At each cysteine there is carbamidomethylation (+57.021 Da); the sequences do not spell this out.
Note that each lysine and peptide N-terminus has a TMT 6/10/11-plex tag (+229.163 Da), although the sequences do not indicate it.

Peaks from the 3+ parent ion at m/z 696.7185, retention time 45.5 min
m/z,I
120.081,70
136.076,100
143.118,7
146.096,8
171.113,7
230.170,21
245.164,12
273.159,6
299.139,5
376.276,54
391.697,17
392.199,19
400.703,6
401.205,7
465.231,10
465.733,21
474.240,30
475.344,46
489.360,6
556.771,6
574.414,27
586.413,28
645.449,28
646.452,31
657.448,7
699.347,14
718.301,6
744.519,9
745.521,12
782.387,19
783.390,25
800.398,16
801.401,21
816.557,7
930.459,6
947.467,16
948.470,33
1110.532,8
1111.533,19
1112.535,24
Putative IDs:
1. EDPQTFYYAVAVVK | 0.99
Modified residues: only the fixed ones
Monoisotopic mass: 2087.1345 Da
Precursor mass error: -0.4 ppm
Explained intensity: 58%
Backbone bonds with an ion: 10 of 13
Organism: Homo sapiens
Neutral mass: 2087.134 Da
Stretches of unproven order: E1-D2, P3-Q4, Y8-A9
Ion assignments: 376.276 (y1) | 475.344 (y2) | 574.414 (y3) | 645.449 (y4) | 744.519 (y5) | 474.240 (b2) | 699.347 (b4) | 800.398 (b5) | 947.467 (b6) | 1110.532 (b7) | 782.387 (b5-H2O) | 143.118 (int. AV-CO) | 171.113 (int. AV) | 120.081 (Imm-F) | 136.076 (Imm-Y) | 230.170 (cleaved tag)

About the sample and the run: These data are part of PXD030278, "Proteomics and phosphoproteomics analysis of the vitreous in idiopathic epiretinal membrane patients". The sample was sourced from Homo sapiens. The enzyme used for digestion was trypsin. Precursors were fragmented using HCD; instrument: Orbitrap Exploris 480.